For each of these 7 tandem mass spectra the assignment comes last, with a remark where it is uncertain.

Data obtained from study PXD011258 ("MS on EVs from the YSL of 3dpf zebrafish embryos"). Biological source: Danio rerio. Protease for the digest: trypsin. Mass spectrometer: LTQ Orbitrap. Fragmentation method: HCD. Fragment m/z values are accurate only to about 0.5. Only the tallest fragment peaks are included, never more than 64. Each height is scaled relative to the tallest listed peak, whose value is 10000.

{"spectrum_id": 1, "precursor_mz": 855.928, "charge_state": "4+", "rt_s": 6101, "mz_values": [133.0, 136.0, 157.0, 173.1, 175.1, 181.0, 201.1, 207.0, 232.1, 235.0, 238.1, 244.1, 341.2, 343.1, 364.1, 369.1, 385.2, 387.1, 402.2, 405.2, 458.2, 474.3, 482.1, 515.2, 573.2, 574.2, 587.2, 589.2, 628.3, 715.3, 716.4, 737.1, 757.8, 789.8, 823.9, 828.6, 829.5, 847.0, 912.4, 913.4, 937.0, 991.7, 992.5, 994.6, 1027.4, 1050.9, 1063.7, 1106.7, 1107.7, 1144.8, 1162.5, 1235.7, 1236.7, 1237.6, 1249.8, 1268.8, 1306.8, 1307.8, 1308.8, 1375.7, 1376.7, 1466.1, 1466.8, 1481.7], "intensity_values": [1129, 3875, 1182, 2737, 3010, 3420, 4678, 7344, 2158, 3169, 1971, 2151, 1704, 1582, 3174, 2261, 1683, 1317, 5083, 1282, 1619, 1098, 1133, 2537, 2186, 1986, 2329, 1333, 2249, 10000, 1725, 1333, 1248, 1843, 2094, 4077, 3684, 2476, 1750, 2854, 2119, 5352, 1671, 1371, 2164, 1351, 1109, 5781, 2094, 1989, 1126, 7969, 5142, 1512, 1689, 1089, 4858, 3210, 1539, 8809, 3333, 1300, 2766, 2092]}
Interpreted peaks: y1 +R at 175.1 | y3 +LV at 387.1 | y5 +TT at 589.2 | y7 +C(+57.02)Y at 912.4 | y8 +D at 1027.4 | y10 +LK at 1268.8 | y18^2 at 1050.9 | b2 +AY at 235.0 | b3 +E at 364.1 | b27^2 at 1466.8 | y1-H2O at 157.0 | a2 at 207.0 | imm(Y) at 136.0
Possible identities:
1) AYEAISGTDILDAIDKETSGTLKDC(+57.02)YTTLVR as its M+1 isotope (probable, 90%)
Theoretical neutral mass: 3418.6814 Da
From protein: Annexin (anxa13, Q6PHG3)

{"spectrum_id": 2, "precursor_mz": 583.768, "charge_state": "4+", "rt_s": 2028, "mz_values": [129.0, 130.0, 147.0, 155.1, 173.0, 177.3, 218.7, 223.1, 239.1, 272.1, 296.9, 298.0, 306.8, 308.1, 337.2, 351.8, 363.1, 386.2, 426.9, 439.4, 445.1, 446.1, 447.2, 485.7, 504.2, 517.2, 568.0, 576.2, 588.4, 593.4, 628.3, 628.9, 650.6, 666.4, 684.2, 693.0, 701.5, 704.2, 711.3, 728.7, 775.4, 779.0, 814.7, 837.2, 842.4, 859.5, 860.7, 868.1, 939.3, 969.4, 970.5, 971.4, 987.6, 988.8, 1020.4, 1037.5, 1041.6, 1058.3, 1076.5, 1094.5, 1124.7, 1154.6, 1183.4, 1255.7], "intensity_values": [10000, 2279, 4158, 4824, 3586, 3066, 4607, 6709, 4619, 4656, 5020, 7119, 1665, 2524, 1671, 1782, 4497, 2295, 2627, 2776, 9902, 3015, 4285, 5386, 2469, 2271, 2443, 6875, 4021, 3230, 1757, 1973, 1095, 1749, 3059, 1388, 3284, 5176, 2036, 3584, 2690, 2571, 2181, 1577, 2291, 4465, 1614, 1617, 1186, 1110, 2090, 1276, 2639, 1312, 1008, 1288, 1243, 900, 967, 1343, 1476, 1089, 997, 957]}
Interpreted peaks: y1 +K at 147.0 | y4 +NQK at 517.2 | y5 +A at 588.4 | y6 +L at 701.5 | y8 +SA at 859.5 | y9 +Q at 987.6 | y10 +H at 1124.7 | y11 +M at 1255.7 | y11^2 at 628.3 | y12^2 +E at 693.0 | y13^2 +A at 728.7 | y14^2 +T at 779.0 | y15^2 +A at 814.7 | b2 +HC(+57.02) at 298.0 | b3 +M(+15.99) at 445.1 | b3^2 at 223.1 | b4 +M at 576.2 | b5 +Q at 704.2 | b9 at 1076.5 | y1-H2O at 129.0 | y3-NH3 at 386.2 | y8-NH3 at 842.4 | y9-NH3 at 970.5 | b9-H2O at 1058.3 | b3 13C at 446.1 | y8 13C at 860.7 | y9-NH3 13C at 971.4 | y9 13C at 988.8
Possible identities:
1) HC(+57.02)M(+15.99)MQATAEMHQSALANQKK as its M+1 isotope (confident, 98%)
Theoretical neutral mass: 2330.0388 Da
From protein: Programmed cell death 6-interacting protein (pdcd6ip, A0A8M2B6D5)

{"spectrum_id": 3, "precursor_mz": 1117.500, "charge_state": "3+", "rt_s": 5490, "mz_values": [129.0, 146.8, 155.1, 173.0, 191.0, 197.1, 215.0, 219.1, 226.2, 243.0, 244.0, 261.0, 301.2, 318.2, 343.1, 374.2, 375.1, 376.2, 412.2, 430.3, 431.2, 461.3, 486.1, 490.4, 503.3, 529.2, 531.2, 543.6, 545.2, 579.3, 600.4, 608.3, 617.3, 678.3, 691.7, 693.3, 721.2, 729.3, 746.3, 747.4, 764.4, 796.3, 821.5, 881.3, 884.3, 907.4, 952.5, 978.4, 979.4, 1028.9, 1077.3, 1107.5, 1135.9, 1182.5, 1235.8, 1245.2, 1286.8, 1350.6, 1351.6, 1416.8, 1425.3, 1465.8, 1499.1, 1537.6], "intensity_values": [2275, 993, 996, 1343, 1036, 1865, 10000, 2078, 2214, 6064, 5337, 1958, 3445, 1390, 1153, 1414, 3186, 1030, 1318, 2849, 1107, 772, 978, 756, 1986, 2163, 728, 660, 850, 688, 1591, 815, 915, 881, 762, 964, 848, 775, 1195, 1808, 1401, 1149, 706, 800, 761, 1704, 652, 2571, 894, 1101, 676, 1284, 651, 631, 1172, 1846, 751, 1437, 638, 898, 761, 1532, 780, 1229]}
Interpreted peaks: y3 +GPK at 301.2 | y4 +E at 430.3 | y5 +V at 529.2 | y6 +A at 600.4 | y7 +F at 747.4 | y8 +C(+57.02) at 907.4 | y9 +A at 978.4 | y10 +E at 1107.5 | y12 +DK at 1350.6 | y13 +D at 1465.8 | y16^2 +C(+57.02)AA at 884.3 | y18^2 +KC(+57.02) at 1028.9 | y20^2 +VD at 1135.9 | b2 +(+42.01)-TV at 243.0 | b3 +M at 374.2 | b4 +E at 503.3 | b5 +N at 617.3 | b6 +F at 764.4 | y1-H2O at 129.0 | y2-H2O at 226.2 | y4-H2O at 412.2 | y7-H2O at 729.3 | b6-H2O at 746.3 | a2 at 215.0 | y11 or y22-H2O^2 at 1235.8 | y4 13C at 431.2 | y9 13C at 979.4 | y12 13C at 1351.6
Possible identities:
1) (+42.01)-TVMENFVAFVDKC(+57.02)C(+57.02)AADDKEAC(+57.02)FAVEGPK (probable, 85%)
Theoretical neutral mass: 3349.4764 Da
From protein: Albumin (ALB, P02769)

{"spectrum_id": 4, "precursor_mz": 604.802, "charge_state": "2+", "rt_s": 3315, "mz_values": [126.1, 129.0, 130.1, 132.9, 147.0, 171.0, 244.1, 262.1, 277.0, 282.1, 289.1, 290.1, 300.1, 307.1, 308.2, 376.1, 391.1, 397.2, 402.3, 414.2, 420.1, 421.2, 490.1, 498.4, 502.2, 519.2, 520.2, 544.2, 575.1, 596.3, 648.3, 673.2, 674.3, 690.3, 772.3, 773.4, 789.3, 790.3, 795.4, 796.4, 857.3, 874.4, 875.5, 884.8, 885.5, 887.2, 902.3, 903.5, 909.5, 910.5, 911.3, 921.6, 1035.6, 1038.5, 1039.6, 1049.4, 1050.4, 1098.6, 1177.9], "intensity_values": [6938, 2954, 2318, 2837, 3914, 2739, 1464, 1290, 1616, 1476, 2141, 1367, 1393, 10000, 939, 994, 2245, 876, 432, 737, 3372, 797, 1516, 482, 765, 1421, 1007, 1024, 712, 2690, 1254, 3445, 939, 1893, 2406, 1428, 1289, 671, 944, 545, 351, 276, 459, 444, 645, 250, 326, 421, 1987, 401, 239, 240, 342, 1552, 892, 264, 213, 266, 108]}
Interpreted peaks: y1 +K at 147.0 | y2 +C(+57.02) at 307.1 | y3 +L at 420.1 | y4 +V at 519.2 | y5 +E at 648.3 | y6 +F at 795.4 | y7 +N at 909.5 | y8 +E at 1038.5 | b1 +(+42.01)-K at 171.0 | b2 +E at 300.1 | b3 +N at 414.2 | b5 +FE at 690.3 | b6 +V at 789.3 | b7 +L at 902.3 | y1-H2O at 129.0 | y2-H2O at 289.1 | y3-H2O at 402.3 | y4-NH3 at 502.2 | b2-H2O at 282.1 | b3-NH3 at 397.2 | b4-NH3 at 544.2 | b5-NH3 at 673.2 | b6-NH3 at 772.3 | b7-NH3 at 885.5 | a7 at 874.4 | y3 13C at 421.2 | b5-NH3 13C at 674.3 | b6-NH3 13C at 773.4 | b6 13C at 790.3 | y6 13C at 796.4 | y7 13C at 910.5 | y8 13C at 1039.6
Possible identities:
1) (+42.01)-KENFEVLC(+57.02)K (probable, 90%)
Theoretical neutral mass: 1207.5907 Da
From protein: Serotransferrin (TF, Q29443)

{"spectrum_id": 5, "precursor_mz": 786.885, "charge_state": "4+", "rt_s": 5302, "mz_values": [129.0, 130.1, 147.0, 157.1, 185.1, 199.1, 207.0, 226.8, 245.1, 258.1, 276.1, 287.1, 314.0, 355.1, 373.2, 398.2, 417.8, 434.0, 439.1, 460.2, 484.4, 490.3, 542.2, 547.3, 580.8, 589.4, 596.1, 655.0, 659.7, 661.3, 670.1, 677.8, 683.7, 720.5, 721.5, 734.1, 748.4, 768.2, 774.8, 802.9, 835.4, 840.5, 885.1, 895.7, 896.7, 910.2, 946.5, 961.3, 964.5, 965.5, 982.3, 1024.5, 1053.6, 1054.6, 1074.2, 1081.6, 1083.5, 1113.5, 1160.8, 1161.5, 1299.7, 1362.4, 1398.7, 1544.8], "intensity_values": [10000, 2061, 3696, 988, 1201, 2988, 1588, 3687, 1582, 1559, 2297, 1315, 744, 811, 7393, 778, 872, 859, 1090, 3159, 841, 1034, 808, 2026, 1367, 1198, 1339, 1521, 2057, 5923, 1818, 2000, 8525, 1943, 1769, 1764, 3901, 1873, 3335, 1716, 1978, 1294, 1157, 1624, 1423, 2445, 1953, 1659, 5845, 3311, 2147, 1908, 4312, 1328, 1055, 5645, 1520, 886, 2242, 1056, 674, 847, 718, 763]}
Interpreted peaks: y1 +K at 147.0 | y2 +E at 276.1 | y3 +P at 373.2 | y4 +S at 460.2 | y6 +LF at 720.5 | y7 +D at 835.4 | y8 +E at 964.5 | y23^3 at 910.2 | b5 at 661.3 | b6 +S at 748.4 | b8 +FS at 982.3 | b9 +V at 1081.6 | b11^2 +KE at 670.1 | b12^2 +Q at 734.1 | y1-H2O at 129.0 | y2-H2O at 258.1 | y3-H2O at 355.1 | y5-H2O at 589.4 | y8-H2O at 946.5 | b2-NH3 at 287.1 | y8 13C at 965.5
Possible identities:
1) FRIEDSFSVKEQLQDM(+57.02)GLEDLFSPEK (possible, 45%)
2) FRIEDSFSVKEQLQD(+57.02)MGLEDLFSPEK (unlikely, 20%)
3) FRIEDSFSVK(+57.02)EQLQDMGLEDLFSPEK (unlikely, 5%)
Too few site-determining ions to place the modification firmly.

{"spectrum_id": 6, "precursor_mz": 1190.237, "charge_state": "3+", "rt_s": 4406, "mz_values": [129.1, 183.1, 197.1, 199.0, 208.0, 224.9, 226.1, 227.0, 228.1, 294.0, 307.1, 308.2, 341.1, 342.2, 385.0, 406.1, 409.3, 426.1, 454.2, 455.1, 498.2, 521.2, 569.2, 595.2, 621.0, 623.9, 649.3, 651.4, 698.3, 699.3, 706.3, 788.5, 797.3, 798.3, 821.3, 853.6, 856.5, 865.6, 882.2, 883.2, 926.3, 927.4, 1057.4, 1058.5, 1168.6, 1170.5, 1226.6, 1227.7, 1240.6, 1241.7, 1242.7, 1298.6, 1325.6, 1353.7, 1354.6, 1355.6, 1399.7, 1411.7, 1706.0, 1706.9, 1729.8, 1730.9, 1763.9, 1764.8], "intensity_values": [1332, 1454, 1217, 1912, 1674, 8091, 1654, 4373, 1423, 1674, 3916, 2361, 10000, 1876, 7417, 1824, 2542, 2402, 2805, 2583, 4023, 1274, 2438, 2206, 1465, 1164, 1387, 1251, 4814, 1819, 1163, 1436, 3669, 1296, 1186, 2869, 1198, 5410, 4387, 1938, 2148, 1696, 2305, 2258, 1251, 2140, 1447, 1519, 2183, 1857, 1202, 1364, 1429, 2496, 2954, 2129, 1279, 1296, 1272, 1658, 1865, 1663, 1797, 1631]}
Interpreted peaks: y2 +C(+57.02)K at 307.1 | y3 +V at 406.1 | y4 +D at 521.2 | y5 +K(+57.02) at 706.3 | y6 +D at 821.3 | y9 +FAE at 1168.6 | y11 +AD at 1354.6 | y15^2 at 882.2 | b2 +SH at 224.9 | b3 +C(+57.02) at 385.0 | b4 +I at 498.2 | b5 +A at 569.2 | b6 +E at 698.3 | b7 +V at 797.3 | b8 +E at 926.3 | b11 +KDA at 1240.6 | b11^2 at 621.0 | b12 +I at 1353.7 | b19^2 at 1057.4 | y1-H2O at 129.1 | a2 at 197.1 | a12 at 1325.6 | b6 13C at 699.3 | b7 13C at 798.3 | b11 13C at 1241.7 | y11 13C at 1355.6
Possible identities:
1) SHC(+57.02)IAEVEKDAIPENLPPLTADFAEDK(+57.02)DVC(+57.02)K (possible, 60%)
2) SHC(+57.02)IAEVEKDAIPENLPPLTADFAED(+57.02)KDVC(+57.02)K (unlikely, 10%)
Too few site-determining ions to place the modification firmly.

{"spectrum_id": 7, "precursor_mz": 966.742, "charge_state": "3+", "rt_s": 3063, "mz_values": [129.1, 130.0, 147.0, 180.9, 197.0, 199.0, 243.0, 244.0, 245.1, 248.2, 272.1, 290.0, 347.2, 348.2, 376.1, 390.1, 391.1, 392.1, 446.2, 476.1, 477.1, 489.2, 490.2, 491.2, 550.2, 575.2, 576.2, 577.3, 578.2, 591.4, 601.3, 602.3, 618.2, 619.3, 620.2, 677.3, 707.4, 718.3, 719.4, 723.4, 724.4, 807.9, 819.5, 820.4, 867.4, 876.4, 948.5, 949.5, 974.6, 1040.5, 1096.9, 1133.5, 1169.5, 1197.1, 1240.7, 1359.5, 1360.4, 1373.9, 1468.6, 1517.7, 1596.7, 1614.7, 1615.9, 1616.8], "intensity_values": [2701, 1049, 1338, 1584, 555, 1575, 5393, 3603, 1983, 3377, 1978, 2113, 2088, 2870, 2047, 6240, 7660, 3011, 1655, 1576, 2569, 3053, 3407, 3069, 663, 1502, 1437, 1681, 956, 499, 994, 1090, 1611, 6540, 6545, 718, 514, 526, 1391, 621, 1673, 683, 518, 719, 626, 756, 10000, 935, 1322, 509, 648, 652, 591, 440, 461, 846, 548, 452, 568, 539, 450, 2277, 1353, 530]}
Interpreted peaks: y1 +K at 147.0 | y4 +GLE at 446.2 | y5 +E at 575.2 | y9 at 1133.5 | y11 +PE at 1359.5 | y13 +GT at 1517.7 | y14 +P at 1614.7 | y14^2 at 807.9 | y15^2 +H at 876.4 | y17^2 +PV at 974.6 | y19^2 +PF at 1096.9 | y21^2 +NS at 1197.1 | y22^2 +S at 1240.7 | b2 +(+42.01)-SC(+57.02) at 290.0 | b5 +ESN at 620.2 | b6 +S at 707.4 | b8^2 +PF at 476.1 | y1-H2O at 129.1 | y14-H2O at 1596.7 | y15-H2O^2 at 867.4 | b2-H2O at 272.1 | a3 at 391.1 | y11 13C at 1360.4 | y14 13C at 1615.9
Possible identities:
1) (+42.01)-SC(+57.02)ESNSPFPVHPGTPEC(+57.02)C(+57.02)THEGLEK (probable, 90%)
Theoretical neutral mass: 2897.2055 Da
From protein: Vitamin D-binding protein (GC, Q3MHN5)